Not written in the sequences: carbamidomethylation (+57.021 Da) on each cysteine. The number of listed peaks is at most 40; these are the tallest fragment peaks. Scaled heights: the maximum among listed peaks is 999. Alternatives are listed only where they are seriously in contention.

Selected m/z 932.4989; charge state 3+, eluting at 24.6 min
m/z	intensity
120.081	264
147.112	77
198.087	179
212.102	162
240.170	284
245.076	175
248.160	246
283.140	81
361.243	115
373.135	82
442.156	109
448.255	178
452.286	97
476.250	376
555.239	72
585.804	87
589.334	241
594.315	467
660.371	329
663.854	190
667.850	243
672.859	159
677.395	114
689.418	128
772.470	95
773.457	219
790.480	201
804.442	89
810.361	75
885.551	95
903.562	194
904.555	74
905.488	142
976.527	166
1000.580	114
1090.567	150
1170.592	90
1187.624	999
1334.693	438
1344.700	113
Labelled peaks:
  147.112 y1 +K
  248.160 y2 +T
  361.243 y3 +I
  689.418 y6 +NTL
  804.442 y7 +D
  905.488 y8 +T
  976.527 y9 +A
  1090.567 y10 +N
  1187.624 y11 +P
  594.315 y11++
  1334.693 y12 +F
  667.850 y12++
  677.395 b7
  790.480 b8 +L
  903.562 b9 +L
  1170.592 y11-NH3
  585.804 y11-NH3++
  476.250 b5-NH3
  589.334 b6-NH3
  660.371 b7-NH3
  772.470 b8-H2O
  773.457 b8-NH3
  885.551 b9-H2O
  1000.580 b10-H2O
  1344.700 b13-H2O
  212.102 int(PN)
  245.076 int(DE)
  283.140 int(PNA)
  373.135 int(DEQ)
  452.286 int(PGILA)
  120.081 imm(F)
Match: QPPGILALLDEQSVFPNATDNTLITK (99%)
Mods: none; Formula: C125H203N31O41; Calculated mass: 2794.4753 Da; Error: -0.1 ppm; Matched intensity: 83%; Cleavages seen: 13 of 25; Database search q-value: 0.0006; Residues whose order the peaks leave open: Q1-A7, D10-V14, N21-L23

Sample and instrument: The study covers Dictyostelium discoideum and Salmonella enterica subsp. enterica serovar Typhimurium str. 14028S. The sample: fraction: gel slice 2. Enzyme used for proteolysis: trypsin. Fragment spectra were generated by HCD and measured on Q Exactive.